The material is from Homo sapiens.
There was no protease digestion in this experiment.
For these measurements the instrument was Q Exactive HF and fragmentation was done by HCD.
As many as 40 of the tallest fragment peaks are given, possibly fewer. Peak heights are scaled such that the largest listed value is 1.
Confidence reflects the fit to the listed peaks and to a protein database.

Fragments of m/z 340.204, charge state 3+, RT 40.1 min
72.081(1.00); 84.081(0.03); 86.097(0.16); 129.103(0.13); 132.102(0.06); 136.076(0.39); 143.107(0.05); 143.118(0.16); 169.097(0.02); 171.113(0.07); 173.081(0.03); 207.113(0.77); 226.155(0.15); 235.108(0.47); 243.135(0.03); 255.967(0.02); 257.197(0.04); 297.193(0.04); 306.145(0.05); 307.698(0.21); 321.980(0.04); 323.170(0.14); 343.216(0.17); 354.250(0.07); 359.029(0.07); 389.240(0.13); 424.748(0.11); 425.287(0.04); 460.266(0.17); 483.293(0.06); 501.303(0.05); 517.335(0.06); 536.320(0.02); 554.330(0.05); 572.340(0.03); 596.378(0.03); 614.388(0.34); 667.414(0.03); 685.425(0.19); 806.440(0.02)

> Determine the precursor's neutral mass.
Taking the proton mass 1.00728 off the m/z and then multiplying by 3 gives 1017.590 Da.

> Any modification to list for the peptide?
Negative.

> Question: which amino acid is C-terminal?
Leucine or isoleucine (L/I).

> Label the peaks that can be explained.
72.081 is immonium V; 84.081 is immonium K-17; 86.097 is immonium L/I; 132.102 is y1; 136.076 is immonium Y; 143.118 is a2; 169.097 is int. AP; 171.113 is b2; 207.113 is int. AY-28; 226.155 is int. PK; 235.108 is int. AY; 243.135 is y2-18; 257.197 is int. KK; 297.193 is int. APK; 306.145 is int. AYA; 307.698 is y5(2+); 343.216 is y6(2+); 354.250 is int. PKK; 389.240 is y3; 424.748 is y7(2+); 425.287 is int. APKK; 460.266 is y8(2+); 483.293 is int. PKKE; 517.335 is y4; 596.378 is y5-18; 614.388 is y5; 667.414 is y6-18; 685.425 is y6

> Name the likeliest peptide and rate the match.
1. VAYAPKKEL (very strong)